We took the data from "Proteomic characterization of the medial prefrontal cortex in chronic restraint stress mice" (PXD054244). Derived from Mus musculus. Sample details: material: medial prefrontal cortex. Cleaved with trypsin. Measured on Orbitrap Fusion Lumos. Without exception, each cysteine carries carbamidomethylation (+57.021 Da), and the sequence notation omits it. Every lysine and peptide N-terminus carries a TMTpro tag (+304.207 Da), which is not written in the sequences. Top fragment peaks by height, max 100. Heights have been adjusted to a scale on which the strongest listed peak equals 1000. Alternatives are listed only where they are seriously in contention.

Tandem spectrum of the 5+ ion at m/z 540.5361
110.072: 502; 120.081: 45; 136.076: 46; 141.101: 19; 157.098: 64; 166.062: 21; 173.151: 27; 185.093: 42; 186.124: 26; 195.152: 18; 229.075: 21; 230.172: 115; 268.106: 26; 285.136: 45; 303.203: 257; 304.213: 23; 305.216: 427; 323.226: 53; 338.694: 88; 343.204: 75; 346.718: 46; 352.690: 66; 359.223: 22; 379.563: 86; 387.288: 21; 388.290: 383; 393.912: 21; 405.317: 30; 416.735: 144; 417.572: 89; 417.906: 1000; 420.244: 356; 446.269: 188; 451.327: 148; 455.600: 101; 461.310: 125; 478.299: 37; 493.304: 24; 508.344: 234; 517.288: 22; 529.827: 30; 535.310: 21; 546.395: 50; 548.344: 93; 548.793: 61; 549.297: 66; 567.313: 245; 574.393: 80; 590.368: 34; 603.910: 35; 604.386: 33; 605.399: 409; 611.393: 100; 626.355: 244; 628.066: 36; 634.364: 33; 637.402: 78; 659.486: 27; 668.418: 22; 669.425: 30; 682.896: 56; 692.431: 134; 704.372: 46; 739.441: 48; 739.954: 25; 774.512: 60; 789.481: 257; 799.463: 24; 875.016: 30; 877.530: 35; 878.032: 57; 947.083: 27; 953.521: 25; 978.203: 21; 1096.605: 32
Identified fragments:
| m/z | ion |
|---|---|
| 451.33 | y1 +K |
| 508.34 | y2 +G |
| 605.40 | y3 +P |
| 303.20 | y3 2+ |
| 692.43 | y4 +S |
| 346.72 | y4 2+ |
| 789.48 | y5 +P |
| 611.39 | y6 2+ +K |
| 420.24 | b1 +D |
| 567.31 | b2 +F |
| 704.37 | b3 +H |
| 352.69 | b3 2+ |
| 379.56 | b4 3+ +K |
| 626.36 | b5 2+ +D |
| 417.91 | b5 3+ |
| 682.90 | b6 2+ +I |
| 455.60 | b6 3+ |
| 739.44 | b7 2+ +L |
| 493.30 | b7 3+ |
| 637.40 | b8 3+ +K |
| 549.30 | b2-H2O |
| 947.08 | b8-NH3 2+ |
| 157.10 | internal-PS-CO |
| 185.09 | internal-PS |
| 285.14 | internal-FH |
| 546.40 | internal-LK |
| 659.49 | internal-ILK |
| 774.51 | internal-KDIL |
| 110.07 | immonium H |
| 120.08 | immonium F |
| 305.22 | tag ion |
Likeliest peptide: DFHKDILKPSPGK
Confidence: very high, 99%
Elemental formula: C100[13C]28H208N22[15N]8O31 | Theoretical neutral mass: 2697.6324 Da | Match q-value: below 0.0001 | Protein: Sodium- and chloride-dependent taurine transporter (Slc6a6, O35316) | Position in protein: 12-24 | Neutral mass: 2697.644 Da